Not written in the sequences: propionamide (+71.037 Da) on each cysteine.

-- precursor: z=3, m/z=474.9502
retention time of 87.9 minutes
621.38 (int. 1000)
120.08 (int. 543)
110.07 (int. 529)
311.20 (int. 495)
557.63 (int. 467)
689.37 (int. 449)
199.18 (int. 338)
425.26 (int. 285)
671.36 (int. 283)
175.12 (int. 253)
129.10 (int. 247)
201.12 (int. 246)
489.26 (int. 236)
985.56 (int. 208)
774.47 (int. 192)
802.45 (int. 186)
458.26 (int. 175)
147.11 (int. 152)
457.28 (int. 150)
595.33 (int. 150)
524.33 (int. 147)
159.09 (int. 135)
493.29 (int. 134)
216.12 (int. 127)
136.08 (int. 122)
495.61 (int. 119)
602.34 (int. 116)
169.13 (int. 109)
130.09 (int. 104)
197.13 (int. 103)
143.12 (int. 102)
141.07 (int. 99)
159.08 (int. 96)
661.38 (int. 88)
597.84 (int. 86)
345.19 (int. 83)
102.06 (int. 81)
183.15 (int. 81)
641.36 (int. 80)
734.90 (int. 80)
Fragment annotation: 621.38 y5, 120.08 imm. F, 110.07 imm. H, 311.20 y5²⁺, 689.37 b6, 425.26 y3, 671.36 b6-H2O, 175.12 y1, 201.12 internal-LS, 489.26 b4, 774.47 a7, 802.45 b7, 524.33 y4, 602.34 b5, 169.13 internal-PV-CO, 197.13 internal-PV, 661.38 a6, 345.19 b6²⁺
Candidate sequences: {"RFQGLSLPVHLR": "99%"}
Modifications: none
Chemical formula: C65H107N21O15
Monoisotopic mass: 1421.8256 Da
Precursor mass error: +2.3 ppm
Taxon: Bos taurus
Stretches of unproven order: R1-G4, H10-L11

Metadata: The origin of the sample is Bos taurus. The sample: strain: German Holstein; material: kidney cortex and medulla; medium: total mixed ration, 15% crude protein. The protease used was trypsin. Spectrometer: Q Exactive HF.